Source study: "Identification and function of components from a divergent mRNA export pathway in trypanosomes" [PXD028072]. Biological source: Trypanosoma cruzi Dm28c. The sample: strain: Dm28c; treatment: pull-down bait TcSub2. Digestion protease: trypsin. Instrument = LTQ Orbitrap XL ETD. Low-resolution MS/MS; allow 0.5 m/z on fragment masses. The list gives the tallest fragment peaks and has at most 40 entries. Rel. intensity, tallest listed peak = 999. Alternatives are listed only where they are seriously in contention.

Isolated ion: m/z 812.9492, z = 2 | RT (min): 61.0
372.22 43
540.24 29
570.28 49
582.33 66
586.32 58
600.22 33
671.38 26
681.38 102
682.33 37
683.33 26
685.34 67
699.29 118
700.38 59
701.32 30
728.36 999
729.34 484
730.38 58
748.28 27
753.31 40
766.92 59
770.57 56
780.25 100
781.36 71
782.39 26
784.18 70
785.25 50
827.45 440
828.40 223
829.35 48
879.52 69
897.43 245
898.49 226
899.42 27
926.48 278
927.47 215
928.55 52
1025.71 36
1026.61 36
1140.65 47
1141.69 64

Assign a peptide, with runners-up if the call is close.
EELLDVVVPNQTLR
Chance of being right: 99%
Other candidates: none close

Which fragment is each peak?
b5-H2O 582.33; b5 600.22; a6 671.38; b6-H2O 681.38; b6 699.29; b6 M+1 700.38; y6 728.36; y6 M+1 729.34; b7-H2O 780.25; y7 827.45; y7 M+1 828.40; b8-H2O 879.52; b8 897.43; y8 926.48; y10 1140.65

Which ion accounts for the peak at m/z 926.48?
Ion: y8. m/z: 926.48. Corresponds to the last 8 residues (VVPNQTLR), charge 1+.

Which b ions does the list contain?
b5, b6 and b8.

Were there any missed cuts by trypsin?
No site was missed.